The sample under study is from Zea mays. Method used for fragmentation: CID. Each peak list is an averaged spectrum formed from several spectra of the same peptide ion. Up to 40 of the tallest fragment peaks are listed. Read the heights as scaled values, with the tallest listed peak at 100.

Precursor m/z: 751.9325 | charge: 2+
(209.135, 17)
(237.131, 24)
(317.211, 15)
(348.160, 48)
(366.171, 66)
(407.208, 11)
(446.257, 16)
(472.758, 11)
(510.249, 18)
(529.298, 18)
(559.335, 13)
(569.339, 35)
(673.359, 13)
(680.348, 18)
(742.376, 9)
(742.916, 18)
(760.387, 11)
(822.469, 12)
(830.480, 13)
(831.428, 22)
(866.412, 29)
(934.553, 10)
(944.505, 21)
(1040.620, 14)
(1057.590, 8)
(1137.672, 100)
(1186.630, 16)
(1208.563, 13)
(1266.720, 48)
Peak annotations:
1137.672 → y11
366.171 → b3
348.160 → b3-H2O
1266.720 → y12
569.339 → y11²⁺
237.131 → b2
831.428 → b8
944.505 → b9
742.916 → precursor-H2O²⁺
529.298 → b10²⁺
209.135 → a2
446.257 → y4
1186.630 → b11
317.211 → y3
1040.620 → y10
830.480 → y8
673.359 → b6
559.335 → y5
760.387 → b7
407.208 → b8-H2O²⁺
472.758 → b9²⁺
742.376 → b7-H2O
1057.590 → b10
Likeliest peptide: HVEPPLSALLELGK (near certain, 99%)
Formula: C69H115N17O20
Explained intensity: 85%
Bonds covered: 9 of 13
Residues the ladder does not order: H1-V2, P5-L6, L12-K14